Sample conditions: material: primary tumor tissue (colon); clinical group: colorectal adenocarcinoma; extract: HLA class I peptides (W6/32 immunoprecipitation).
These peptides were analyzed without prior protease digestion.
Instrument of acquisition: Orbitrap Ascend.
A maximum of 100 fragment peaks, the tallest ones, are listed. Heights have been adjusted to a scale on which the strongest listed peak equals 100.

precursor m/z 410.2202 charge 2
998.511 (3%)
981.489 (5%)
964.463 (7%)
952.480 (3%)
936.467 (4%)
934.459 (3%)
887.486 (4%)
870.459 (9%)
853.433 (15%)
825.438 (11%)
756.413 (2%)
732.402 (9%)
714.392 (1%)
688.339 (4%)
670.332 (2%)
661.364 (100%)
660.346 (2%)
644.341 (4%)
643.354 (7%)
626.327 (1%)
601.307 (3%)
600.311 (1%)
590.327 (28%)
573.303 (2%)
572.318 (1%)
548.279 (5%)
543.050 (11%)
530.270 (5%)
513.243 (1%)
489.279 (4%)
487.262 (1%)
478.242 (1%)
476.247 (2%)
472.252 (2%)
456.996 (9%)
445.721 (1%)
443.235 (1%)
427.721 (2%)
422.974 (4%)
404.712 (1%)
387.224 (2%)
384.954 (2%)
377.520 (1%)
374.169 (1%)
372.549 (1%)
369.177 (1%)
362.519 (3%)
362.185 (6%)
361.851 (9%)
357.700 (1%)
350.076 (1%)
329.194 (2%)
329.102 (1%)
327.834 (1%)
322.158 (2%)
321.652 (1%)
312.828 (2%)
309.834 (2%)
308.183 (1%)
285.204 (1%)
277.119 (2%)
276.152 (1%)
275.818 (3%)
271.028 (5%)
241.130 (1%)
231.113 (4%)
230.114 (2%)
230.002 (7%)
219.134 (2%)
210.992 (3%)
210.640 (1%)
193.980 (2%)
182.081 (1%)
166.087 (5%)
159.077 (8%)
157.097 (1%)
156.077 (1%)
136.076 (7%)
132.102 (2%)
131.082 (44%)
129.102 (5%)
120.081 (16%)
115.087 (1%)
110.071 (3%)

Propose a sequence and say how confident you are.
SAATRNSL [very high, 99%]

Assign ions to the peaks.
y1 132.102, y2 219.134, y4 489.279, y5 590.327, y6 661.364, y7 732.402, b2 159.077, b3 230.114, b5 487.262, b6 601.307, b7 688.339, y4-NH3 472.252, y5-H2O 572.318, y5-NH3 573.303, y6-H2O 643.354, y6-NH3 644.341, y7-H2O 714.392, y7-H2O^2 357.700, b7-H2O 670.332, a2 131.082, a7 660.346, int(ATR) 329.194, int(ATRN) 443.235

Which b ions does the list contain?
b2, b3, b5, b6 and b7.

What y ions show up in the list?
y1, y2, y4, y5, y6 and y7.